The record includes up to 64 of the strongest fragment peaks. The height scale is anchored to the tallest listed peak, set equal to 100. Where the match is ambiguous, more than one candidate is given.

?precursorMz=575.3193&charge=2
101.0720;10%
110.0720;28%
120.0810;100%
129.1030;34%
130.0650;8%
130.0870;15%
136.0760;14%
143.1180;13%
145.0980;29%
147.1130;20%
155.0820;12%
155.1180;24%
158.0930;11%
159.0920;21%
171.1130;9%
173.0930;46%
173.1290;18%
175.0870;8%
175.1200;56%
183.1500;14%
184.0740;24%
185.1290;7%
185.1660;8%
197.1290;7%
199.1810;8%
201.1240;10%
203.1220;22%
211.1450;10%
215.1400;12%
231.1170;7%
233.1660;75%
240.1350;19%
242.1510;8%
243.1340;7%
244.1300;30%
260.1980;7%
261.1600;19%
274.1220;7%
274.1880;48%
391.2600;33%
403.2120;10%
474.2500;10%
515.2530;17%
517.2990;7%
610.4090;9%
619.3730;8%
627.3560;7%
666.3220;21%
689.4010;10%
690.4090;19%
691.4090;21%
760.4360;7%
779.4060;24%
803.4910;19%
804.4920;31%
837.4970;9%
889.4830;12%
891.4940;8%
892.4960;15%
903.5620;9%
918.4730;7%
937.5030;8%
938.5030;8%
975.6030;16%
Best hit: ASVLLSQFER, 85%; else something unlisted, 15%
Chemical formula: C51H84N14O16
Calculated mass: 1148.6190 Da
Bonds covered: 4 of 9
Protein: Pre-mRNA splicing factor (NCU11251, V5IRK9)
Protein's organism: Neurospora crassa
Precursor neutral mass: 1148.624 Da
Order not fixed by the main ion series: A1-V3, S6-E9
Assignments:
- 120.0810: immonium F
- 175.1200: y1
- 779.4060: y6
- 666.3220: y5
- 240.1350: b3-H2O
- 892.4960: y7
- 158.0930: y1-NH3
- 101.0720: immonium Q

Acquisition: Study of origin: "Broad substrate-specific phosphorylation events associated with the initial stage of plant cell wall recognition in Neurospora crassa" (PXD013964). Organism: Neurospora crassa. The sample: strain: FGSC 2489; genotype: wild type; medium: Vogel's salts, pre-grown on 2% sucrose; treatment: D-xylose; dose: 2 mM; time: 2 minute. The peptides come from proteins digested with trypsin. Acquisition was done on Q Exactive.